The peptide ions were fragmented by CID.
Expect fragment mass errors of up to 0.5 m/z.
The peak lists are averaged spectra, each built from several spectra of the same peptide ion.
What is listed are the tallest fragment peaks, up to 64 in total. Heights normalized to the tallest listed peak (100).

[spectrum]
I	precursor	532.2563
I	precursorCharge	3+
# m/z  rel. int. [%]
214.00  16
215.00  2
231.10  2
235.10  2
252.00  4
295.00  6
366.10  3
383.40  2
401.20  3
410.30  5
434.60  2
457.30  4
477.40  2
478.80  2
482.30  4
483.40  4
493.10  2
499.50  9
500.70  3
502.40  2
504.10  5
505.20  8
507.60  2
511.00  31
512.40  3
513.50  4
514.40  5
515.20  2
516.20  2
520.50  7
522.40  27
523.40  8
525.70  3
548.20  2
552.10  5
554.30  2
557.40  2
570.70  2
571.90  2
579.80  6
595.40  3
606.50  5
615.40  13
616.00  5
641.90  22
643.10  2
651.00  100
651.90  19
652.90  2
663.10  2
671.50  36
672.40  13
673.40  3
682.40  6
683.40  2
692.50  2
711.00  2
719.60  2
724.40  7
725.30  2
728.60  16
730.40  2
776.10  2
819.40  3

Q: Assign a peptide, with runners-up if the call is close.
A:
1. FM(+15.99)AADSHHSIVHAR, probability 99%

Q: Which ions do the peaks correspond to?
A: 295.00 b2 | 410.30 y7^2 | 457.30 b8^2 | 482.30 y4 | 522.40 y9^2 | 552.10 b5 | 579.80 y10^2 | 595.40 y5 | 615.40 y11^2 | 641.90 y12-H2O^2 | 651.00 y12^2 | 682.40 y6 | 683.40 y6 isotope | 724.40 y13^2 | 776.10 b7 | 819.40 y7

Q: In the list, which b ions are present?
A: b2, b5, b7 and b8.

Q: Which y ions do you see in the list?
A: y4, y5, y6, y7, y9, y10, y11, y12 and y13.